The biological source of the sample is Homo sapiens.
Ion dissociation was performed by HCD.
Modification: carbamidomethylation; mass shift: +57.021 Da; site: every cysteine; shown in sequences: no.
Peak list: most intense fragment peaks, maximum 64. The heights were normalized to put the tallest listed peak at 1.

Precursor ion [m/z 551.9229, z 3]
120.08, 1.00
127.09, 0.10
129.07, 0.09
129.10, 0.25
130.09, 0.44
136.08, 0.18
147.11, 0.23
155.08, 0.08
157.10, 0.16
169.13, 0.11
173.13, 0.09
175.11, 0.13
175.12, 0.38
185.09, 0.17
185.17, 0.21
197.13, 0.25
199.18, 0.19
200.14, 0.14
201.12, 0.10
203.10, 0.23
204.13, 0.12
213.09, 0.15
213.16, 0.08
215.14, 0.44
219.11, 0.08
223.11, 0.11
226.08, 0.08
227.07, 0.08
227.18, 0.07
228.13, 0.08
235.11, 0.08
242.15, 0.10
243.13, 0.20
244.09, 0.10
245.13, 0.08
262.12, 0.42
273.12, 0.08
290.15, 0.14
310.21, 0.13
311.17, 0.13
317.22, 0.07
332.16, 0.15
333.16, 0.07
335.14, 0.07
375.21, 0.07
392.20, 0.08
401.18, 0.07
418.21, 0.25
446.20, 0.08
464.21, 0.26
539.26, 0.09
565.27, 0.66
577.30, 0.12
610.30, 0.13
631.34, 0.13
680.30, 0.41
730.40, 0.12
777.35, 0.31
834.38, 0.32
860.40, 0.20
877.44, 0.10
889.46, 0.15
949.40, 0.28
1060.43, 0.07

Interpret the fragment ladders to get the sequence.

Charge 3+ and m/z 551.9229 put the neutral mass of the precursor at 1652.747 Da.

y series read C-terminus first; origin at water plus a proton (19.018):
y1 175.12: +156.10 = R
y2 290.15: +115.03 = D
y3 418.21: +128.06 = Q
y4 565.27: +147.06 = F
y5 680.30: +115.03 = D
y6 777.35: +97.05 = P
y7 834.38: +57.03 = G
y8 949.40: +115.02 = D
Between the last y ion and the whole peptide (MH+): 704.35 = a gap (residues unknown)

The b ions, taken from the N-terminus, build up from a proton (1.007):
b2 203.10: +202.09 = a gap that fits A + M, or T + T (order open)
b4 464.21: +261.11 = a gap that fits F + N (order open)
b5 577.30: +113.09 = L/I

b 577.30 plus y 949.40 differs from the neutral mass plus two protons by 128.06 = Q

These singly charged ions give only part of the sequence: <gap 202.09><gap 261.11>LQDGPDFQDR. Mass does not tell L from I, so L stands for either.

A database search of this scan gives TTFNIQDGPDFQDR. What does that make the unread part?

The gap of 202.09 is TT, calculated 202.095.
The gap of 261.11 is FN, calculated 261.111.
Total: 1652.743 Da calculated, 1652.747 Da from the precursor.

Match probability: 0.99
Fragment annotation:
- 120.08: immonium F
- 127.09: GP-CO internal
- 155.08: GP internal
- 175.11: a2
- 175.12: y1
- 185.09: b2-H2O
- 200.14: NI-CO internal
- 203.10: b2
- 213.09: PD internal
- 228.13: NI internal
- 242.15: IQ internal
- 244.09: QD internal
- 262.12: FN internal
- 273.12: y2-NH3
- 290.15: y2
- 332.16: b3-H2O
- 375.21: FNI internal
- 401.18: y3-NH3
- 418.21: y3
- 446.20: b4-H2O
- 464.21: b4
- 565.27: y4
- 577.30: b5
- 680.30: y5
- 777.35: y6
- 834.38: y7
- 949.40: y8
- 1060.43: y9-NH3